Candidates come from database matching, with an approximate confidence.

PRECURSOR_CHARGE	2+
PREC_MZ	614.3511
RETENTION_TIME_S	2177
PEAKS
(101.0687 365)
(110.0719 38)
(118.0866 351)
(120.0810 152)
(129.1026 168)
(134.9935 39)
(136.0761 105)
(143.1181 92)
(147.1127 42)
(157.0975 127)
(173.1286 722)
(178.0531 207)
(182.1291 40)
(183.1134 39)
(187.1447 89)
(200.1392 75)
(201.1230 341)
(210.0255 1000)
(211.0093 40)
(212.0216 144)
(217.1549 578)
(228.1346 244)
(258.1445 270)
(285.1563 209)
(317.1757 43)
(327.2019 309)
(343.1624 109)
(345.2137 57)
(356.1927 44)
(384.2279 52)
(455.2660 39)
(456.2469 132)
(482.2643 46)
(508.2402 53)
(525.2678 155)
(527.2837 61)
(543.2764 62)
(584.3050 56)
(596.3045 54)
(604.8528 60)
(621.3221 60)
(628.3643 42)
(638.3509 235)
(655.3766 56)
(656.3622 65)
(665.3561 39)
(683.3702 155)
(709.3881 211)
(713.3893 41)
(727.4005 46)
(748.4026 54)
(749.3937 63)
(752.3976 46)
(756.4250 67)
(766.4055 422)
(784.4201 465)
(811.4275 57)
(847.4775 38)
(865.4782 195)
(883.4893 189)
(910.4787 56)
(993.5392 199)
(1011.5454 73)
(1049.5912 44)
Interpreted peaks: 118.0866 = y1, 129.1026 = int GV-CO, 157.0975 = int GV, 173.1286 = a2, 183.1134 = b2-H2O, 200.1392 = int VQ-CO, 201.1230 = b2, 217.1549 = y2, 228.1346 = int VQ, 258.1445 = b3, 285.1563 = int GVQ, 327.2019 = y3-H2O, 343.1624 = int GLGD, 345.2137 = y3, 356.1927 = int AGVQ, 525.2678 = b6-H2O, 543.2764 = b6, 628.3643 = a7, 638.3509 = b7-H2O, 656.3622 = b7, 709.3881 = b8-H2O, 727.4005 = b8, 756.4250 = a9, 766.4055 = b9-H2O, 784.4201 = b9, 865.4782 = b10-H2O, 883.4893 = b10, 993.5392 = b11-H2O, 1011.5454 = b11
Sequence: SIGLGDLAGVQVV
Probability: 0.99
Mods: none
Calculated monoisotopic mass: 1226.6871 Da
Share of listed intensity explained: 62%
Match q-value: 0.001
Protein match: Ribosomal protein S17, putative (ACA1_181970, L8HA34)
Protein positions: 108-120
Taxon: Acanthamoeba castellanii
Observed mass: 1226.688 Da
Cleavage: one end was not made by the enzyme

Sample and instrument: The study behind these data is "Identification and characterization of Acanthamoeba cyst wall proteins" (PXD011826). Derived from Acanthamoeba castellanii str. Neff. Proteomic identification of cyst wall proteins of Acanthamoeba castellanii from purified mature cyst walls. Biological replicates were digested in solution or in gel with trypsin or chymotrypsin and analysed by LC-MS/MS to identify lectin families. Experimental condition: strain: Neff; material: purified mature cyst walls. Proteins were subjected to digestion with trypsin.